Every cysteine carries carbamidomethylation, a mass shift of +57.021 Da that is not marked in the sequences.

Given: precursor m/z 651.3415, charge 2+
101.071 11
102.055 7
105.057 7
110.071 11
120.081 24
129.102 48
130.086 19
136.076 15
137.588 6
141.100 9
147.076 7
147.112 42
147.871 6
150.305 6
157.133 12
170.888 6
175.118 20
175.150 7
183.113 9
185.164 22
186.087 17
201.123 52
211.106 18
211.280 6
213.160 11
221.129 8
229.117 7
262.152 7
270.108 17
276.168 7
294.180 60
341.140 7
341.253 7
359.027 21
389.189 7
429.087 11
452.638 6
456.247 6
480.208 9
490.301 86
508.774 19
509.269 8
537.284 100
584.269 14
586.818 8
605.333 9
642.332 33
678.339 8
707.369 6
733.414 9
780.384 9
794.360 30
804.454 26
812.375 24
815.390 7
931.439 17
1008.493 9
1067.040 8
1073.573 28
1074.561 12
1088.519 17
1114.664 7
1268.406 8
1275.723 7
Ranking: {"EVGPDAKDPVFK": "confident, 99%"}
Modified residues: none
Calculated monoisotopic mass: 1300.6663 Da
Backbone bonds with an ion: 9 of 11
Peak labels: y10 2+ 537.284; y4 490.301; y2 294.180; a2 201.123; y1-H2O 129.102; y1 147.112; precursor-H2O 2+ 642.332; b8-H2O 794.360; y10 1073.573; y7 804.454; b8 812.375; imm(F) 120.081; y9 2+ 508.774; y1-NH3 130.086; b2-H2O 211.106; int. GPD 270.108; y5 605.333; y6 733.414; b5-H2O 480.208; b10 1008.493; y11 2+ 586.818; y2-H2O 276.168; a1 102.055; b2 229.117

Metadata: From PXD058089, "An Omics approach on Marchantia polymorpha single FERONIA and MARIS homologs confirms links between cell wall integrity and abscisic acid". Taxonomy: Marchantia polymorpha. Sample details: run type: fraction series; material: thallus with rhizoids; pooled conditions: Tak-1, Tak-2, Mpfer-1, Mpmri-1; extract: strong cation exchange fractionation; fraction: SCX fraction 6. Digestion was done with trypsin. Note that the data were acquired on Q Exactive Plus with HCD fragmentation.